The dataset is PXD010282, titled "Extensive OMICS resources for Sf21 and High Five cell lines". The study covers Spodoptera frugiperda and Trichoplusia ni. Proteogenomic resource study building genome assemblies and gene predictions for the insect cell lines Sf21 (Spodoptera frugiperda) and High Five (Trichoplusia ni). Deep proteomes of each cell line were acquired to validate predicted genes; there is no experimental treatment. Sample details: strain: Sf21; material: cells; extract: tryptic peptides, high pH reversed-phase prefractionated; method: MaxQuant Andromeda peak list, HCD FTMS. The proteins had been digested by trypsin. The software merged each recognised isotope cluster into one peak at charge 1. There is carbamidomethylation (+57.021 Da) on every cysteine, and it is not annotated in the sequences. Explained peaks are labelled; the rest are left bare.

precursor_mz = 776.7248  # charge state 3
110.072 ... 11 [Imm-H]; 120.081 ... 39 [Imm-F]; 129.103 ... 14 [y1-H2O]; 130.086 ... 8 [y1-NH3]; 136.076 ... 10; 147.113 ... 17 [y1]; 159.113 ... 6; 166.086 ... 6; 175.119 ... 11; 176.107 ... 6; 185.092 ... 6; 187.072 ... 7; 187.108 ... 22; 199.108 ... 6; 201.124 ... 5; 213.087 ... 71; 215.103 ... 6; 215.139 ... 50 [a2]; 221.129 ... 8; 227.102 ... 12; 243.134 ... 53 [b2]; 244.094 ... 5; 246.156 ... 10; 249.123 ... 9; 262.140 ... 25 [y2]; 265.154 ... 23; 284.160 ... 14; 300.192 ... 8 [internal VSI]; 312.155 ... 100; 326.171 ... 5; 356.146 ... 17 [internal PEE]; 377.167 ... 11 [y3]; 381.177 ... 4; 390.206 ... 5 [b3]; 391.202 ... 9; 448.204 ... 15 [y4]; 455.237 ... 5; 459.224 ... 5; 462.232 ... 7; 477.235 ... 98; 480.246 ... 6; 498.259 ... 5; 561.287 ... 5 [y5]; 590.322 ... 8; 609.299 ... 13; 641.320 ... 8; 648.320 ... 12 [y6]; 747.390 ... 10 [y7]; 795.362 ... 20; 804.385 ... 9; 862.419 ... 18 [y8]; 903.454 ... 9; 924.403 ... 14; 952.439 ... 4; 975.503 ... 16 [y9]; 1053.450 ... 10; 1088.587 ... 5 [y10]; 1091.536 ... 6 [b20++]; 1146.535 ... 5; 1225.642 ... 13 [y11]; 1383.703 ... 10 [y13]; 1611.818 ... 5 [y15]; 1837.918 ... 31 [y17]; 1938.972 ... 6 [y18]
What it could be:
  IEFTPEEVGTHLIDVSIADDK, very strong
Modifications: none | Monoisotopic mass: 2327.1533 Da | Precursor mass error: -0.3 ppm | Intensity explained: 41% | Backbone bonds with an ion: 16 of 20 | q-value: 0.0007 | Observed mass: 2327.153 Da | Stretches of unproven order: I1-E2, P5-E6, E7-V8, G9-T10